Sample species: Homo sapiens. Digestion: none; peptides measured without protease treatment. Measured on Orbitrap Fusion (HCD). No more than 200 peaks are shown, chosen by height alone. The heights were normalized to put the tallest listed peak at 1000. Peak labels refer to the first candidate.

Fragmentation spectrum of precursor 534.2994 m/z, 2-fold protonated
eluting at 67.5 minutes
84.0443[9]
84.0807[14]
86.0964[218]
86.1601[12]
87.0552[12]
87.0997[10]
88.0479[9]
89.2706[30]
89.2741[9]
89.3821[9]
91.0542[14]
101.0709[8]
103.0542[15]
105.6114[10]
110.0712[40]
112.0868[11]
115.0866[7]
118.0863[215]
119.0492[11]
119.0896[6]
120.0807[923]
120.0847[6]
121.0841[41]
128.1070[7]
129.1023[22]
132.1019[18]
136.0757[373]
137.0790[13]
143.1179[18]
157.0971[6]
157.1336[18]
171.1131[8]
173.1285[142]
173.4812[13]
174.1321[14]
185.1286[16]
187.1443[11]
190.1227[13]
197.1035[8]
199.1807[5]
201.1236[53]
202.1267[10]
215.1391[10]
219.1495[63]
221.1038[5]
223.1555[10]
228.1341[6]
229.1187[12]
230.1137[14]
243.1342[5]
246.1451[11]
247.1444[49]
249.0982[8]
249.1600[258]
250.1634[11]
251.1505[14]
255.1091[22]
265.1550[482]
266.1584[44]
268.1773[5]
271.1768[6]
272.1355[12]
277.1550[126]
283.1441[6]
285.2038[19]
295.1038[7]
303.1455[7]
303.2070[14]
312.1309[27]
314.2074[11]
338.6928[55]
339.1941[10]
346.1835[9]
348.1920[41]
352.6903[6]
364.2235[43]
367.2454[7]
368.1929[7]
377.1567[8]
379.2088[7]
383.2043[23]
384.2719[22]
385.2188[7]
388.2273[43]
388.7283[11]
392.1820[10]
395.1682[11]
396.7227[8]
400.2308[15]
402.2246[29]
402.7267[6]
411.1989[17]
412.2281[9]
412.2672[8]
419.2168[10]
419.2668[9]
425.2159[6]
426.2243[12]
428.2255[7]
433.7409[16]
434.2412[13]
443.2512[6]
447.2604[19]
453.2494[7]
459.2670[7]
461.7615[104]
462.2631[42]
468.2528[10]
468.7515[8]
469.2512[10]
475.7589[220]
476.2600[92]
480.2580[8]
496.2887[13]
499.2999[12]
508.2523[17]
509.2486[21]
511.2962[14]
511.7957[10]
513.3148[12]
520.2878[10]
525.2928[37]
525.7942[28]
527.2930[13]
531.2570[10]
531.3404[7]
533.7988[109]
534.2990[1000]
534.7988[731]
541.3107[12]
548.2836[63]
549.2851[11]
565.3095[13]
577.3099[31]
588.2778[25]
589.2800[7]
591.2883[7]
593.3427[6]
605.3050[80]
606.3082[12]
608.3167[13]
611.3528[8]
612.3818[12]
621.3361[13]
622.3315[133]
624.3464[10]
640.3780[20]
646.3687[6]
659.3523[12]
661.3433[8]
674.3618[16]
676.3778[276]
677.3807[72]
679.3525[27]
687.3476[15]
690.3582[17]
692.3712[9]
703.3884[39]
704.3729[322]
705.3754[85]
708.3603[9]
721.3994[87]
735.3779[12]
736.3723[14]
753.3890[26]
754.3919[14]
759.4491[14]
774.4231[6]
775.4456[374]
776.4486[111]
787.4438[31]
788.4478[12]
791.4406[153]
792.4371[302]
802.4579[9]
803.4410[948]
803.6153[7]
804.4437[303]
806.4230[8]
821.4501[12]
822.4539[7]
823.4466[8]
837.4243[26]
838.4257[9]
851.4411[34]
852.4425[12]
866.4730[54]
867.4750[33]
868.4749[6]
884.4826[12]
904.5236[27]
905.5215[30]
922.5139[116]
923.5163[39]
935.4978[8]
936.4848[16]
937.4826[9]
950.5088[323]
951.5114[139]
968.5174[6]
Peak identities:
| m/z | ion |
|---|---|
| 118.0863 | y1 +V |
| 265.1550 | y2 +F |
| 364.2235 | y3 +V |
| 791.4406 | y7 |
| 904.5236 | y8 +I |
| 277.1550 | b2 +YI |
| 392.1820 | b3 +D |
| 548.2836 | b4 +R |
| 605.3050 | b5 +G |
| 704.3729 | b6 +V |
| 352.6903 | b6++ |
| 803.4410 | b7 +V |
| 402.2246 | b7++ |
| 950.5088 | b8 +F |
| 475.7589 | b8++ |
| 247.1444 | y2-H2O |
| 531.2570 | b4-NH3 |
| 588.2778 | b5-NH3 |
| 687.3476 | b6-NH3 |
| 249.1600 | a2 |
| 520.2878 | a4 |
| 577.3099 | a5 |
| 676.3778 | a6 |
| 775.4456 | a7 |
| 922.5139 | a8 |
| 525.2928 | prec-H2O++ |
| 534.2990 | prec++ |
| 129.1023 | internal GV-CO |
| 157.0971 | internal GV |
| 229.1187 | internal ID |
| 272.1355 | internal DR |
| 385.2188 | internal IDR |
| 412.2672 | internal RGVV |
| 428.2255 | internal DRGV |
| 86.0964 | imm. L/I |
| 112.0868 | imm. R-NH3 |
| 120.0807 | imm. F |
| 136.0757 | imm. Y |
| 87.0997 | imm. L/I M+1 |
| 119.0896 | y1 M+1 |
| 121.0841 | imm. F M+1 |
| 137.0790 | imm. Y M+1 |
| 250.1634 | a2 M+1 |
| 266.1584 | y2 M+1 |
| 402.7267 | b7++ M+1 |
| 476.2600 | b8++ M+1 |
| 525.7942 | prec-H2O++ M+1 |
| 534.7988 | prec++ M+1 |
| 549.2851 | b4 M+1 |
| 589.2800 | b5-NH3 M+1 |
| 606.3082 | b5 M+1 |
| 677.3807 | a6 M+1 |
| 705.3754 | b6 M+1 |
| 776.4486 | a7 M+1 |
| 804.4437 | b7 M+1 |
| 905.5215 | y8 M+1 |
| 923.5163 | a8 M+1 |
| 951.5114 | b8 M+1 |
Shortlist:
- YIDRGVVFV	0.99
Modifications: none
Theoretical neutral mass: 1066.5811 Da
Backbone bonds with an ion: 8 of 8
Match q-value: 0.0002
Stretches of unproven order: none
Likely co-fragmented peptide: SLLEQHINI [z=2] - y1 132.1019, b2 201.1236, y2 246.1451, b3 314.2074, b4 443.2512, y4 496.2887, y5 624.3464, y6 753.3890, b7 821.4501, y7 866.4730, b8 935.4978